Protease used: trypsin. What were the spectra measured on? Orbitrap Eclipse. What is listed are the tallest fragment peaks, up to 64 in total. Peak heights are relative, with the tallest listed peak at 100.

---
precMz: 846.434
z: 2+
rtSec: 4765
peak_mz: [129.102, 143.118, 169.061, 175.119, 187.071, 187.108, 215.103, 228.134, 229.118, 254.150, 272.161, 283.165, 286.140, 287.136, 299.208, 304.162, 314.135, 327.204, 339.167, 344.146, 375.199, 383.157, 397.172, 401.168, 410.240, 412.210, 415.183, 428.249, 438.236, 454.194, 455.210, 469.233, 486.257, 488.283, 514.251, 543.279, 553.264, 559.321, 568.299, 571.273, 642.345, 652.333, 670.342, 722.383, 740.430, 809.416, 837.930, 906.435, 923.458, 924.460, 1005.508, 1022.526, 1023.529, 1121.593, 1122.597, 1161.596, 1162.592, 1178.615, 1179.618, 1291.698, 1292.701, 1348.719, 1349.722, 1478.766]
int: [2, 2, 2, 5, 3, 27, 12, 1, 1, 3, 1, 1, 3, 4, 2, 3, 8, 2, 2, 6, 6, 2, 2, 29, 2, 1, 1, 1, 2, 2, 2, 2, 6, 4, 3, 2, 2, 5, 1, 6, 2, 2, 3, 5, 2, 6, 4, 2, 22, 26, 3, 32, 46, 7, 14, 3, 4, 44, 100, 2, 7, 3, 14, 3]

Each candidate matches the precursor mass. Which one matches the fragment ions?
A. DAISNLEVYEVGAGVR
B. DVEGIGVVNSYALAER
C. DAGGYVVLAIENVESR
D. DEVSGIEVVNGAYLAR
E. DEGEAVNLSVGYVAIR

It is B, DVEGIGVVNSYALAER.

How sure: 0.99
Peak annotations:
  175.119 y1+
  304.162 y2+
  375.199 y3+
  488.283 y4+
  559.321 y5+
  722.383 y6+
  809.416 y7+
  923.458 y8+
  1022.526 y9+
  1121.593 y10+
  1178.615 y11+
  1291.698 y12+
  1348.719 y13+
  215.103 b2+
  344.146 b3+
  401.168 b4+
  514.251 b5+
  571.273 b6+
  670.342 b7+
  287.136 y2-NH3+
  906.435 y8-NH3+
  1005.508 y9-NH3+
  1161.596 y11-NH3+
  383.157 b4-H2O+
  553.264 b6-H2O+
  652.333 b7-H2O+
  187.108 a2+
  486.257 a5+
  543.279 a6+
  642.345 a7+
  169.061 int(EG-H2O)
  187.071 int(EG)
  228.134 int(GIG)
  229.118 int(VE)
  286.140 int(VEG)
  327.204 int(GIGV)
  1162.592 y11-NH3+ isotope